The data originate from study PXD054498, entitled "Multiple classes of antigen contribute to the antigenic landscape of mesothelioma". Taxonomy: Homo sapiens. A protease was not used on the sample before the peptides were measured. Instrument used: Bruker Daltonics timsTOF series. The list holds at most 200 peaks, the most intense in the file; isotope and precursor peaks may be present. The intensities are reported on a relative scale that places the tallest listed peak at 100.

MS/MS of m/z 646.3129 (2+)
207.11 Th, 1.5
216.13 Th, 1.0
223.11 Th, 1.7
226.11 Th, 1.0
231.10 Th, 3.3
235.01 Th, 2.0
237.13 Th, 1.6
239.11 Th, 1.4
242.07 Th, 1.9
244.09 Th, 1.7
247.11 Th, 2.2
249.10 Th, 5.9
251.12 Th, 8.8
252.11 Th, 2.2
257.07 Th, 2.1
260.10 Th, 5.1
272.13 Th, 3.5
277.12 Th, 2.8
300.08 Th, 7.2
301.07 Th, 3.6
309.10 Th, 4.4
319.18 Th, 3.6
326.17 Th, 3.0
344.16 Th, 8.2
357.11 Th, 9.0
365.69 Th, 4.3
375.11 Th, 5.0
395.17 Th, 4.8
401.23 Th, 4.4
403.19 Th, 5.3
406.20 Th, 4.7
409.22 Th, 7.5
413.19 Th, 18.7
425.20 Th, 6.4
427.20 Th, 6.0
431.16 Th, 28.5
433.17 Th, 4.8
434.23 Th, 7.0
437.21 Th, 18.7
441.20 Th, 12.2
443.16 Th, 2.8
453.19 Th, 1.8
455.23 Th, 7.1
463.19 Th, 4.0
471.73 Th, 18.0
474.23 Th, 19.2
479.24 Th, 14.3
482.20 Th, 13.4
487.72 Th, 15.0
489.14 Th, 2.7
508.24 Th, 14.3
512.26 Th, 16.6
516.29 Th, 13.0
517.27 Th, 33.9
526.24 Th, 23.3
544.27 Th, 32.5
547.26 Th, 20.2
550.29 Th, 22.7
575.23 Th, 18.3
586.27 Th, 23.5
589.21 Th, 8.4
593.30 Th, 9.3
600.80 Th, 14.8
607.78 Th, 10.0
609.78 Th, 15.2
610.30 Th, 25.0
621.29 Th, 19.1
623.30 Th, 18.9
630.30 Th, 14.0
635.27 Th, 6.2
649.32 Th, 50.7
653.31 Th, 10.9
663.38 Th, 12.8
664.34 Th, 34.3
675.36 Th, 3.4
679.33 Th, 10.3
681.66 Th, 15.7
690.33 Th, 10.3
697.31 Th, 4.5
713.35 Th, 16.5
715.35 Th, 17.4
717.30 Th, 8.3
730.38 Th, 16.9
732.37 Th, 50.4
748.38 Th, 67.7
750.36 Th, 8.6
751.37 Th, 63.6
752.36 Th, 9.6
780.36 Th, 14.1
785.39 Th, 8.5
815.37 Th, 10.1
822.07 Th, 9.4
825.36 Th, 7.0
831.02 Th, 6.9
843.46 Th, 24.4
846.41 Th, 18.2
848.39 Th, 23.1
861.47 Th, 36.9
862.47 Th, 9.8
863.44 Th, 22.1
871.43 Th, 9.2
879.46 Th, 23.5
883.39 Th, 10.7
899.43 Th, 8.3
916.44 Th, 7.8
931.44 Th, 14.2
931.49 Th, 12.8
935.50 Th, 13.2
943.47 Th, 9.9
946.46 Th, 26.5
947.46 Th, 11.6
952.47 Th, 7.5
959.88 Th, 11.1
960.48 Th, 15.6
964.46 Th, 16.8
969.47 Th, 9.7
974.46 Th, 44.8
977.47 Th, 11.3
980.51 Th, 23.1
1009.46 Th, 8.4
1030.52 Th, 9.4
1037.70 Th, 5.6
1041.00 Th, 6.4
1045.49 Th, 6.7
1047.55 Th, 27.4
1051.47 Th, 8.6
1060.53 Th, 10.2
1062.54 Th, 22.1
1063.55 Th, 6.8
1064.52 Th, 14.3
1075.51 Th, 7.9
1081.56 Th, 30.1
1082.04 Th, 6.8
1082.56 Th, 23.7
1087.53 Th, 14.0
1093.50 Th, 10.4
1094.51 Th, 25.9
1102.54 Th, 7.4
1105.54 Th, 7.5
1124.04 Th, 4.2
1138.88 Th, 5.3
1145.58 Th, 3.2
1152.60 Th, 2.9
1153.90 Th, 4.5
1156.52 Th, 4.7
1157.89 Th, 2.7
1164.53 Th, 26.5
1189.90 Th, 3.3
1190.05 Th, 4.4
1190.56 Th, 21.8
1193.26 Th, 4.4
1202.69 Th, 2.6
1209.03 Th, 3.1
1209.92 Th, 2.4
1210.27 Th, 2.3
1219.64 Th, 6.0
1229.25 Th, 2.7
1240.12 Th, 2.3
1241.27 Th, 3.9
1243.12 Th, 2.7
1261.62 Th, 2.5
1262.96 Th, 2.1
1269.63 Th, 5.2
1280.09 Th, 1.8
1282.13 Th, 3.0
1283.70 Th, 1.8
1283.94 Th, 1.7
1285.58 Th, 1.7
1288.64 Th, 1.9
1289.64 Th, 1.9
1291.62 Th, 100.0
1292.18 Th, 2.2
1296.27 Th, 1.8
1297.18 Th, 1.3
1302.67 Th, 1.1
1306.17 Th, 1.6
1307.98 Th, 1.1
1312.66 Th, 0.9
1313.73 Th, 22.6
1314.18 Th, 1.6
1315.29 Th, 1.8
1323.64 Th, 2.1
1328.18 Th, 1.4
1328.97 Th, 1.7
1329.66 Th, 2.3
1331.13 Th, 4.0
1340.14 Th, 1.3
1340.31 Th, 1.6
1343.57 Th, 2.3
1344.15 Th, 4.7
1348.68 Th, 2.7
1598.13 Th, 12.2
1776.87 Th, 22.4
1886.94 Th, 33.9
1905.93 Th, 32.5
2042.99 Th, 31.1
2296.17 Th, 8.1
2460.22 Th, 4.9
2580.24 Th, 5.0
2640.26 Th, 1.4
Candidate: DEWIVHGHLW
How sure: near certain
Formula: C62H82N16O15
Monoisotopic mass: 1290.6146 Da
Precursor error: -2.6 ppm
Share of listed intensity explained: 22%
Backbone bonds with an ion: 8 of 9
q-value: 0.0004
Source protein: Gamma-tubulin complex component 5 (TUBGCP5, Q96RT8)
Residues: 477-486
Organism: Homo sapiens
Observed mass: 1290.611 Da
Marked peaks: 455.23 (y3) | 512.26 (y4) | 649.32 (y5) | 748.38 (y6) | 861.47 (y7) | 1047.55 (y8) | 431.16 (b3) | 780.36 (b6) | 974.46 (b8) | 487.72 (b8(2+)) | 1087.53 (b9) | 544.27 (b9(2+)) | 752.36 (a6) | 946.46 (a8) | 1291.62 (precursor) | 862.47 (y7 isotope) | 947.46 (a8 isotope)